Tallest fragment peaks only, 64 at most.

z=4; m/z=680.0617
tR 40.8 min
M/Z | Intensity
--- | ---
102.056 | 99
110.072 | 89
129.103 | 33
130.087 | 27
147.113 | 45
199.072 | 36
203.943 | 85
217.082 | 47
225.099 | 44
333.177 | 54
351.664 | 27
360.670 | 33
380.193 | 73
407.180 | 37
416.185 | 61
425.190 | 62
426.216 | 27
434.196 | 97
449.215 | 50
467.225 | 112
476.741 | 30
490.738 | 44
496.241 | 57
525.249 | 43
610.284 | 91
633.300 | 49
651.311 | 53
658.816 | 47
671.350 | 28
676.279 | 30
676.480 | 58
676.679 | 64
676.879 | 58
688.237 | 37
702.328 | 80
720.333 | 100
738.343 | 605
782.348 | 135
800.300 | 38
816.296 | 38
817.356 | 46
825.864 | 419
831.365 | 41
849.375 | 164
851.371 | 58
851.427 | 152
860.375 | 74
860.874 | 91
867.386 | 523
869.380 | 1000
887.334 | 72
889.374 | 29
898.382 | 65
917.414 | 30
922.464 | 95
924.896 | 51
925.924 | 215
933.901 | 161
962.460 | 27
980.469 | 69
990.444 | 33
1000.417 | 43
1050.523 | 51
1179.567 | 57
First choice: ELHSPSSELSSC[Carbamidomethyl]SHEQALGANYGEK
How sure: confident
Not ruled out: nothing close
Calculated monoisotopic mass: 2716.2035 Da
Error: +5.2 ppm
Intensity explained: 87%
Backbone bonds with an ion: 19 of 24
Protein: ETS translocation variant 5 (ETV5, P41161)
Species: Homo sapiens
Observed mass: 2716.218 Da
Labelled peaks:
102.056 a1
110.072 immonium H
129.103 y1-H2O
130.087 y1-NH3
147.113 y1
199.072 internal SE-H2O
217.082 internal SE
225.099 internal HS
333.177 y3
360.670 b7-H2O^2
380.193 b3
425.190 b8-H2O^2
426.216 y8^2
434.196 b8^2
449.215 b4-H2O
467.225 b4
490.738 b9^2
496.241 y4
525.249 b10-H2O^2
610.284 y5
633.300 b6-H2O
651.311 b6
658.816 y12^2
702.328 y13^2
720.333 b7-H2O
738.343 b7
782.348 y14^2
817.356 y15-NH3^2
825.864 y15^2
849.375 b8-H2O
851.427 y8
860.375 y16-H2O^2
860.874 y16-NH3^2
867.386 b8
869.380 y16^2
889.374 b16-H2O^2
898.382 b16^2
917.414 y17-NH3^2
922.464 y9
924.896 b17-H2O^2
925.924 y17^2
933.901 b17^2
962.460 b9-H2O
980.469 b9
990.444 b18^2
1050.523 y10
1179.567 y11

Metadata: Species: Homo sapiens. Protein digestion was performed with trypsin. Dissociation method: HCD.